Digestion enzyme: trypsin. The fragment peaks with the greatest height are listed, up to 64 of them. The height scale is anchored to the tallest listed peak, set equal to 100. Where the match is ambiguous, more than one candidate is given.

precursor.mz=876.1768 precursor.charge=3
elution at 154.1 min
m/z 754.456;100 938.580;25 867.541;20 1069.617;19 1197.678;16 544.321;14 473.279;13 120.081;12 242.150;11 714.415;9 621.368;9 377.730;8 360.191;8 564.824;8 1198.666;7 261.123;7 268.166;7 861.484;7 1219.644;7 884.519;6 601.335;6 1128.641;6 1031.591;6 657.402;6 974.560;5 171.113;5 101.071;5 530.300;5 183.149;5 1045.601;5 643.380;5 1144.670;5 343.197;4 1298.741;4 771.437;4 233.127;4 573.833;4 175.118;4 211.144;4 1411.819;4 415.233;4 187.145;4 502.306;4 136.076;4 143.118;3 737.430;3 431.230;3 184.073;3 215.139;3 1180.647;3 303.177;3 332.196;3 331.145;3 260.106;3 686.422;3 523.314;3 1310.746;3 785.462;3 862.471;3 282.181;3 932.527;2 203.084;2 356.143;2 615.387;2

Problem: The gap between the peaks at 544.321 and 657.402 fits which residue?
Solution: For a gap of 113.081, the match is leucine or isoleucine (L/I), with residue mass 113.084.

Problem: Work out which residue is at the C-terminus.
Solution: The residue is arginine (R).

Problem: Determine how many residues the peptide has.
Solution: Its length is 25 residues.

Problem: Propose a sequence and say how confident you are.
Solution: VAPYVLQLFLATLQMALPLAGLAGR
Probability correct: 99%

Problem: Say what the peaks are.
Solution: {"175.12": "y1+", "303.18": "y3+", "473.28": "y5+", "544.32": "y6+", "657.40": "y7+", "754.46": "y8+", "377.73": "y8++", "867.54": "y9+", "938.58": "y10+", "1069.62": "y11+", "1197.68": "y12+", "1310.75": "y13+", "1411.82": "y14+", "171.11": "b2+", "268.17": "b3+", "431.23": "b4+", "530.30": "b5+", "643.38": "b6+", "771.44": "b7+", "884.52": "b8+", "1031.59": "b9+", "1144.67": "b10+", "737.43": "y8-NH3+", "1180.65": "y12-NH3+", "1198.67": "b11-NH3+", "1298.74": "b12-H2O+", "143.12": "a2+", "615.39": "a6+", "183.15": "internal LP-CO", "187.15": "internal TL-CO", "203.08": "internal MA", "211.14": "internal LP", "215.14": "internal TL", "233.13": "internal PY-CO", "242.15": "internal LQ", "260.11": "internal QM", "261.12": "internal PY", "282.18": "internal ALP", "331.15": "internal QMA", "332.20": "internal FLA", "343.20": "internal TLQ", "360.19": "internal PYV", "601.34": "internal PYVLQ", "714.42": "internal PYVLQL", "101.07": "immonium Q", "120.08": "immonium F", "136.08": "immonium Y"}

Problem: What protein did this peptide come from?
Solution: ATP-binding cassette sub-family B member 6 (Abcb6, Q9DC29), residues 70 to 94.

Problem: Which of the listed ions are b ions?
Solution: b2, b3, b4, b5, b6, b7, b8, b9 and b10.

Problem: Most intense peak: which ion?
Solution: m/z 754.456 = y8+; the last 8 residues (PLAGLAGR), charge 1+.

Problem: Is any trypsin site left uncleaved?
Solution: Zero.